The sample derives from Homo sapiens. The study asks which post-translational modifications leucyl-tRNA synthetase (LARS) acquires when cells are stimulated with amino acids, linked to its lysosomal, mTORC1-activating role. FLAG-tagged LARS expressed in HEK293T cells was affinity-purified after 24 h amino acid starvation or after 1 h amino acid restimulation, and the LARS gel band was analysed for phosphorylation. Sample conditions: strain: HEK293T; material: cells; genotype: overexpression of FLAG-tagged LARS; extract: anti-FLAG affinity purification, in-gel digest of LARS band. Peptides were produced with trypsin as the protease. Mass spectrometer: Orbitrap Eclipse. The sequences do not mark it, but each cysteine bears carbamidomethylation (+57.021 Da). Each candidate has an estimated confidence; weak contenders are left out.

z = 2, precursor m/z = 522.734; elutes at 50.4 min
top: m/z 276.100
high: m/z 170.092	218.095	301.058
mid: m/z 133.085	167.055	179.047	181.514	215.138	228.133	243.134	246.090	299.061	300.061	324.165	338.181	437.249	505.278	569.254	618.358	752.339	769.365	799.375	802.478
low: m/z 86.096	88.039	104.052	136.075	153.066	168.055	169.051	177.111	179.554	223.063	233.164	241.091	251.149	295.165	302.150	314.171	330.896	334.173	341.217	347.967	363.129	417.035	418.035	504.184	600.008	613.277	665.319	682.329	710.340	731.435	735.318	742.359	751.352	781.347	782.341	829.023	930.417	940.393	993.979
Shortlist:
#1 NMSVHLSPC | 99%
Calculated mass: 1043.4528 Da
Matched intensity: 44%
Bond coverage: 7 of 8
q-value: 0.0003
Source protein: Small ribosomal subunit protein uS17 (RPS11, P62280)
Position in protein: 108-116
Organism: Homo sapiens
Neutral mass: 1043.453 Da
Order not fixed by the main ion series: S3-V4
Fragment annotation: imm L/I (86.096) | imm M (104.052) | y1 (179.047) | a2 (218.095) | b2 (246.090) | y2 (276.100) | internal-SVH (324.165) | internal-HLS (338.181) | y3 (363.129) | internal-SVHL (437.249) | b5 (569.254) | y5 (613.277) | b6 (682.329) | b7-18 (751.352) | b7-17 (752.339) | b7 (769.365) | y7 (799.375) | y8 (930.417)